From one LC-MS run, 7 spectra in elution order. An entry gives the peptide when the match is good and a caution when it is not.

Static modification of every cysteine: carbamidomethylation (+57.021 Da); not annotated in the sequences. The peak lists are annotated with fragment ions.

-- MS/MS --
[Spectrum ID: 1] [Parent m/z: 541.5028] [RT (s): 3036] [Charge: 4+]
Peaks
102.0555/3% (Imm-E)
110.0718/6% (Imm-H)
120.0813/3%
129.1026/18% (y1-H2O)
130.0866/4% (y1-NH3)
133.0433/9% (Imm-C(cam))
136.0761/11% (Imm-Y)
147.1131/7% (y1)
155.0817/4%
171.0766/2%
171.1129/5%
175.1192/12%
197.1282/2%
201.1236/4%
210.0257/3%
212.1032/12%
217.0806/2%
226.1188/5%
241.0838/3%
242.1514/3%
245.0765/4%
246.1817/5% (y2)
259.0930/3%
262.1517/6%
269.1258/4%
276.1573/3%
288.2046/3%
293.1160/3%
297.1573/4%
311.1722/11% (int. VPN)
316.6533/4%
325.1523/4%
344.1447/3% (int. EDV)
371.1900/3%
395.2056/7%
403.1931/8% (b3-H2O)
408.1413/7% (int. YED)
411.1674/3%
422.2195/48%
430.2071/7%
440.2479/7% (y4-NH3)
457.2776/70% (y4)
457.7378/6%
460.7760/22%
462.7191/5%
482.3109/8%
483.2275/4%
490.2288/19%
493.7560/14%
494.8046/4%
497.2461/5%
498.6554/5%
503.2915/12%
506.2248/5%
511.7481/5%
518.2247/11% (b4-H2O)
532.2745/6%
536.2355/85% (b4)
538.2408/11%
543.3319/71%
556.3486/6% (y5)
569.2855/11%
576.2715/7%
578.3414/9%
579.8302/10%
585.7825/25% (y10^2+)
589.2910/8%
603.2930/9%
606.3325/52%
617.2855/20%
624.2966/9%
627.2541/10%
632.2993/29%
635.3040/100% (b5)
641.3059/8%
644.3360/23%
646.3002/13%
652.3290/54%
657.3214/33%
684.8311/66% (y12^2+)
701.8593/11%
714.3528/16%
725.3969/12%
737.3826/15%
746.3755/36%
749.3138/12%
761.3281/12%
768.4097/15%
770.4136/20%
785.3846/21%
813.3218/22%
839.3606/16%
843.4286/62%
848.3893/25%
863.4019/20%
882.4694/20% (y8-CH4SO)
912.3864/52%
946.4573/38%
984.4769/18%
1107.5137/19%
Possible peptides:
1) KYEDVCPTSHNM[Oxidation]EVPNVK (0.99)
Modified residues: oxidation on M12; Mass error: +2.2 ppm; Cleavages seen: 8 of 17; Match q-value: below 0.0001; Protein match: Eukaryotic translation initiation factor 5A (BN1205_000540, A0A0F7V824); Precursor neutral mass: 2161.982 Da

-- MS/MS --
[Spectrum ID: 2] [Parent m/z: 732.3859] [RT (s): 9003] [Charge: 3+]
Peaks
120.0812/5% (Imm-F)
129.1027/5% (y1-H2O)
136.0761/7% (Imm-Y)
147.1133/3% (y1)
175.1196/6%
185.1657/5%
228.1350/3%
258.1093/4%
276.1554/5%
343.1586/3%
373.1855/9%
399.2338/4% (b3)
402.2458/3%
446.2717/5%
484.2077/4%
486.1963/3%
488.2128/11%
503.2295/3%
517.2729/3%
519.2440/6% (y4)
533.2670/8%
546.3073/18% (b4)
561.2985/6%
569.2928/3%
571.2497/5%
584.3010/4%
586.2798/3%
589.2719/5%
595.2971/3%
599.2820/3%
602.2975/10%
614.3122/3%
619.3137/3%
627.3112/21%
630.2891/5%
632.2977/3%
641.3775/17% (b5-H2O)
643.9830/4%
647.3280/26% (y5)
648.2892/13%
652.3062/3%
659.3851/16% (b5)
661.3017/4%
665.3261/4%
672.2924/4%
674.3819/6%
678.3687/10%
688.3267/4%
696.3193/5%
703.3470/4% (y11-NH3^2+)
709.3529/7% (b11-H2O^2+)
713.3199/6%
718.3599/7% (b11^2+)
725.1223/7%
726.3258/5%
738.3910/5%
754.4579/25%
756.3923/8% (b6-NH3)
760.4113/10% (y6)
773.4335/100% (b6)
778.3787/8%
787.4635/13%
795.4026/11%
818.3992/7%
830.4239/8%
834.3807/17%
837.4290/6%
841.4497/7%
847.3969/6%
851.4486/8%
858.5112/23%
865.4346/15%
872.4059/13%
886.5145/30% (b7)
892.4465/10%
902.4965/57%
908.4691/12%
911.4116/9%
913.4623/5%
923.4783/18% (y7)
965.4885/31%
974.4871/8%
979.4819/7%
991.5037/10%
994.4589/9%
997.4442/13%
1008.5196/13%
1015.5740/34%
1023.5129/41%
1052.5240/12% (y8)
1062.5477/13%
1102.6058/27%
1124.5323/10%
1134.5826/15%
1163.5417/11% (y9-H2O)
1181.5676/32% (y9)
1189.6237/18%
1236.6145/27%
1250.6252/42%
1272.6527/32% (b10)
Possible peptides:
1) RLEFLNIQEEYIKDEQK (0.98)
Modified residues: none; Mass error: +4.0 ppm; Cleavages seen: 12 of 16; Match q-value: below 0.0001; Precursor neutral mass: 2194.136 Da
Likely interfering peptide: SSTSSIDLLDASLR/2 at m/z 732.88, with y1 = 175.12; y4 = 446.27; y5 = 561.30; y6 = 674.38; y7 = 787.46; y8 = 902.50; y9 = 1015.57; y10 = 1102.61

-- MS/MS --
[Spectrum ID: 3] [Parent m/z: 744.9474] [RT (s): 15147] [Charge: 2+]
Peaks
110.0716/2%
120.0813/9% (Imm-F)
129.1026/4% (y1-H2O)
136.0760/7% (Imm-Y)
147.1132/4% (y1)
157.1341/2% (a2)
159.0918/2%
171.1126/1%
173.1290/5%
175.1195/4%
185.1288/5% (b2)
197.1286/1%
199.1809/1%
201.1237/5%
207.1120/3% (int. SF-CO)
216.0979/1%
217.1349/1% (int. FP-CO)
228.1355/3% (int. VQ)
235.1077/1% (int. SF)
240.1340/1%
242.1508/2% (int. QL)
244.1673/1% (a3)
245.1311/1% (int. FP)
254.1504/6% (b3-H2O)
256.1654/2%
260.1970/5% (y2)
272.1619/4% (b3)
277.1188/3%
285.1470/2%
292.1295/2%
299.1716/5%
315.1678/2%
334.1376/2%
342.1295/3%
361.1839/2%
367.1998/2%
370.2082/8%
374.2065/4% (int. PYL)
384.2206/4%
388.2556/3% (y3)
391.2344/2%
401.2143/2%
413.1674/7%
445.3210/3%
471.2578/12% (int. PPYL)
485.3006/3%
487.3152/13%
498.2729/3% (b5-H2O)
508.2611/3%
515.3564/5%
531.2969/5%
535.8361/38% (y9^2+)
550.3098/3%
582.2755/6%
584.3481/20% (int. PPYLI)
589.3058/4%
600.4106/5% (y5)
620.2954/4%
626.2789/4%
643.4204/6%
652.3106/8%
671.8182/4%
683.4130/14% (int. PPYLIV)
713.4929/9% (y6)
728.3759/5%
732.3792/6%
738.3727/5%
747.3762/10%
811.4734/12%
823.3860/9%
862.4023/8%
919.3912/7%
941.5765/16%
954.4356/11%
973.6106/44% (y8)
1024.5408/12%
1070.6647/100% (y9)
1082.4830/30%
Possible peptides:
1) LASFPPYLIVQLK (0.99)
Modified residues: none; Mass error: +3.4 ppm; Cleavages seen: 9 of 12; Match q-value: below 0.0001; Precursor neutral mass: 1487.880 Da

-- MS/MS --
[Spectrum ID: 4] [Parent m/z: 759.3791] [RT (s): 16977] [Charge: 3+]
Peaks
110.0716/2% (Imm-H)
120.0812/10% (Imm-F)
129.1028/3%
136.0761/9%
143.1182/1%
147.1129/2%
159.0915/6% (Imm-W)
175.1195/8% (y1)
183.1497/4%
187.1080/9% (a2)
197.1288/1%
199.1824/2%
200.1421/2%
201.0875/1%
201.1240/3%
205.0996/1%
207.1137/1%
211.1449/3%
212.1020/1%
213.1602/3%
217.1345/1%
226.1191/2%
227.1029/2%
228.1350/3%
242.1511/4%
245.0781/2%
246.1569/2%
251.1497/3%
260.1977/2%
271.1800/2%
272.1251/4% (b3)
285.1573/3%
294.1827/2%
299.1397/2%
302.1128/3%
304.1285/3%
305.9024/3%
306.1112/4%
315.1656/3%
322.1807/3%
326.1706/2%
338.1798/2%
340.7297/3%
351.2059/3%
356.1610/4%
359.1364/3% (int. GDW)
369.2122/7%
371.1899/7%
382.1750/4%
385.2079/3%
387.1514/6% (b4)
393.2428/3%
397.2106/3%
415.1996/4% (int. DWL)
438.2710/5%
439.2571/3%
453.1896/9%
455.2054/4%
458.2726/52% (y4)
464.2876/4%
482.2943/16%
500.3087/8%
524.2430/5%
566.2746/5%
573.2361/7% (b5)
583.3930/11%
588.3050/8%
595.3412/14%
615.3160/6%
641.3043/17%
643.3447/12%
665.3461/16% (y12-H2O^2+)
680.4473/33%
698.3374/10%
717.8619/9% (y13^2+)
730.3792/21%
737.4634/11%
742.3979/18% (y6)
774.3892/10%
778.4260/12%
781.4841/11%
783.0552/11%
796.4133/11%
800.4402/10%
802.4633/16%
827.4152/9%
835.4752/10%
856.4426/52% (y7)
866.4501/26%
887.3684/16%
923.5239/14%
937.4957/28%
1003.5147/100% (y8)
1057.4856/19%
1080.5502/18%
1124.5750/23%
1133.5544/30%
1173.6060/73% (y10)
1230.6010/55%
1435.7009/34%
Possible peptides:
1) DVGDWLGVSSSGLFNFHPSVR (0.99)
Modified residues: none; Mass error: +5.8 ppm; Cleavages seen: 10 of 20; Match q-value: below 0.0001; Protein match: Putative activating signal cointegrator 1 complex subunit 3 family 1 ASCC3L1 (BN1205_063760, A0A125YK31); Precursor neutral mass: 2275.115 Da

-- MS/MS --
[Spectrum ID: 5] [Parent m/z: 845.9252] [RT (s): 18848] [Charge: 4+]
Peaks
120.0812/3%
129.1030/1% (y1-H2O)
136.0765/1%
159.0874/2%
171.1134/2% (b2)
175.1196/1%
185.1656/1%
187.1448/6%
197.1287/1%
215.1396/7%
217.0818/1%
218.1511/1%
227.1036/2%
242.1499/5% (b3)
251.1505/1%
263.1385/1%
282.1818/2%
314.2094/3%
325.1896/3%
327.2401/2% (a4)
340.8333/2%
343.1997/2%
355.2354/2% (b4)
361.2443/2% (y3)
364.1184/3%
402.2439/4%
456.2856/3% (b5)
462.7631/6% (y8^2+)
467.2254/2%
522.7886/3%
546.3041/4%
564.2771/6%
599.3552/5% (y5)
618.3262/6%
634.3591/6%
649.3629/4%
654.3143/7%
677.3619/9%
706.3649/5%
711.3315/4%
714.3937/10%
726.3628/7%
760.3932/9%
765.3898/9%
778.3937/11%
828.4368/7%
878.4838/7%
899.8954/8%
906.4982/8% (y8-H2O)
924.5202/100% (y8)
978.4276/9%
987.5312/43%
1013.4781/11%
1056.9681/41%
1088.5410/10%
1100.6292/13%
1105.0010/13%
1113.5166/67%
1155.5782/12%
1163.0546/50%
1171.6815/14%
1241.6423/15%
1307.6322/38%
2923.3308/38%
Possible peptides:
1) LGALTSDSEDAEITNLGHLMM[Oxidation]QLPIDTHLTK (0.35)
2) LGALTSDSEDAEITNLGHLM[Oxidation]MQLPIDTHLTK (0.25)
3) something else (0.40)
Precursor neutral mass: 3379.672 Da

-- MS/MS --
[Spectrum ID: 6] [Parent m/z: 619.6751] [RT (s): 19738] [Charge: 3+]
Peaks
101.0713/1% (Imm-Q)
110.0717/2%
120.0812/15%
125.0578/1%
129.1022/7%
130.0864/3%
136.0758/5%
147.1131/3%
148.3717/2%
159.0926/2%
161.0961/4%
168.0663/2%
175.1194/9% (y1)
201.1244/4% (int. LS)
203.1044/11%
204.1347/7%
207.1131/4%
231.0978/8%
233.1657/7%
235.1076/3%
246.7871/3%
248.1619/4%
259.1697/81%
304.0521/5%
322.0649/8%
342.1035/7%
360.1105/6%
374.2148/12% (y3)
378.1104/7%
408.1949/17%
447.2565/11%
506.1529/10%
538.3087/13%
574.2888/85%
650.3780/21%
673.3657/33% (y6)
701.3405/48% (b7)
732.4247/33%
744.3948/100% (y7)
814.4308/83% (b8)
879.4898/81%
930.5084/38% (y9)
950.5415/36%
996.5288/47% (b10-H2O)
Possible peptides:
1) KGDTLDALLSVADALAQR (0.90)
Modified residues: none; Mass error: +1.7 ppm; Cleavages seen: 7 of 17; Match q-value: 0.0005; Protein match: Putative transmembrane protein (BN1205_044720, V4ZH06); Precursor neutral mass: 1856.003 Da

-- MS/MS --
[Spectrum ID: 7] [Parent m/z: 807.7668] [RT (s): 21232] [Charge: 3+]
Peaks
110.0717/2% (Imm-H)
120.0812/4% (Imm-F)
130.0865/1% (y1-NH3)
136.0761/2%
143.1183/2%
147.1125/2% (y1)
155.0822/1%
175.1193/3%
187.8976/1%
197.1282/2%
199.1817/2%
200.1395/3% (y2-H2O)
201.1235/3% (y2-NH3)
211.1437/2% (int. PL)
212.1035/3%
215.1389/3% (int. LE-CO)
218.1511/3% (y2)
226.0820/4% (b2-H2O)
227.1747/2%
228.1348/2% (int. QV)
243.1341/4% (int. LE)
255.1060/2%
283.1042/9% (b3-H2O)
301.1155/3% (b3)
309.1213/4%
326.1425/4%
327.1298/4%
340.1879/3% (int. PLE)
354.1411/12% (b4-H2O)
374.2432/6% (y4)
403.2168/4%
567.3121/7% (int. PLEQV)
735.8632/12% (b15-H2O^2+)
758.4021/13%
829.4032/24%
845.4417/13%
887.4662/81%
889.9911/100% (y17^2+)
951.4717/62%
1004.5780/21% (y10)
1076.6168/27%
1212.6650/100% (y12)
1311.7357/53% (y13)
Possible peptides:
1) ENGALSAPLEQVHAAVELFAGVAK (0.90)
Modified residues: none; Mass error: +3.5 ppm; Cleavages seen: 8 of 23; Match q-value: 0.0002; Protein match: Thioredoxin domain protein (BN1205_075635, A0A0F7UZN1); Precursor neutral mass: 2420.279 Da

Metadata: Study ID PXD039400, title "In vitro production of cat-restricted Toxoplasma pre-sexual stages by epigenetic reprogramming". Species listed for the study: Homo sapiens and Toxoplasma gondii RH. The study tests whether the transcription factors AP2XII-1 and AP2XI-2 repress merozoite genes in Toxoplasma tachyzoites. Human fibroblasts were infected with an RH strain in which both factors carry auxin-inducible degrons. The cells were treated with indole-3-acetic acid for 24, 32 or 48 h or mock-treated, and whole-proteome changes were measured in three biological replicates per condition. The sample was digested using trypsin. Instrument = Q Exactive HF.